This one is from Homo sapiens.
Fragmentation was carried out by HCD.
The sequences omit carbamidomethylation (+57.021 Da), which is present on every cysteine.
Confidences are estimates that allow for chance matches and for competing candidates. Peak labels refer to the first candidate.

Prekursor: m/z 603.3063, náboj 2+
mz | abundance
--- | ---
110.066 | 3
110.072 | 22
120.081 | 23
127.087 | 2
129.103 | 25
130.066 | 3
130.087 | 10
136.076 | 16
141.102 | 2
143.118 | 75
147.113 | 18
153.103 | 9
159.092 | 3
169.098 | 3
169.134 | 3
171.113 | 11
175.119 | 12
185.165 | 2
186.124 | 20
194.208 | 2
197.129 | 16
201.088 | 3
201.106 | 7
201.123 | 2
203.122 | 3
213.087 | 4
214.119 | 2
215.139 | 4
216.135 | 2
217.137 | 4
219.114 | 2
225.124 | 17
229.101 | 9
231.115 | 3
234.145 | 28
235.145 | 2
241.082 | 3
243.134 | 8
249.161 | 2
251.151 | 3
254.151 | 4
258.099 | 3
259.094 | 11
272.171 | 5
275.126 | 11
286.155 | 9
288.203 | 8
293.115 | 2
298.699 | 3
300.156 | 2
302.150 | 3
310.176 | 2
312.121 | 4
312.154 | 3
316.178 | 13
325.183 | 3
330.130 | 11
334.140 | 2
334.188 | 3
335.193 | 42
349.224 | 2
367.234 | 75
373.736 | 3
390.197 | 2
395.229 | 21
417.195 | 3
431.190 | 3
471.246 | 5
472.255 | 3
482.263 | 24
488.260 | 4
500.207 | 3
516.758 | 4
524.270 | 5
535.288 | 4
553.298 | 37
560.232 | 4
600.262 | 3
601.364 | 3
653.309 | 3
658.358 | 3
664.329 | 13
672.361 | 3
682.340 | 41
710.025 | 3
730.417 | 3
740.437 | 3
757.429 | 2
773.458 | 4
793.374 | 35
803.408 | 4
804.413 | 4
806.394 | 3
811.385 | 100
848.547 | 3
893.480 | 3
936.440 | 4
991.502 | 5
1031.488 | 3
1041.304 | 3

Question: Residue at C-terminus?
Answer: Lysine, symbol K.

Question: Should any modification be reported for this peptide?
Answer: Yes. Reportable: cyclisation to pyroglutamate on the N-terminus.

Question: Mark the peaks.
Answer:
| m/z | ion |
|---|---|
| 811.39 | y7 |
| 143.12 | internal LG-CO |
| 367.23 | a4 |
| 335.19 | y3 |
| 682.34 | y6 |
| 553.30 | y5 |
| 793.37 | y7-H2O |
| 234.15 | y2 |
| 129.10 | y1-H2O |
| 482.26 | y4 |
| 120.08 | immonium F |
| 395.23 | b4 |
| 147.11 | y1 |
| 225.12 | b2 |
| 197.13 | a2 |
| 664.33 | y6-H2O |
| 259.09 | internal EE |
| 330.13 | internal EEA |
| 171.11 | internal LG |
| 130.09 | y1-NH3 |
| 243.13 | internal IE |
| 524.27 | b5 |
| 535.29 | y5-H2O |
| 312.12 | internal EEA-H2O |
| 215.14 | internal IE-CO |
| 254.15 | a3 |
| 241.08 | internal EE-H2O |
| 653.31 | b6 |
| 201.09 | internal EA |
| 219.11 | internal AF |
| 216.14 | y2-H2O |
| 300.16 | internal GIE |

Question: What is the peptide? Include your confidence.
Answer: (-17.03)-QLGIEEAFTSK (near certain, 99%)

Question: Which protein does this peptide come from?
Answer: Alpha-1-antichymotrypsin (SERPINA3, P01011), residues 330 to 340.

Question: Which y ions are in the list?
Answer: y1, y2, y3, y4, y5, y6 and y7.

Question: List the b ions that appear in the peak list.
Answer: b2, b4, b5 and b6.

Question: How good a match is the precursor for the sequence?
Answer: We calculate m/z 603.3061, so the error is +0.4 ppm.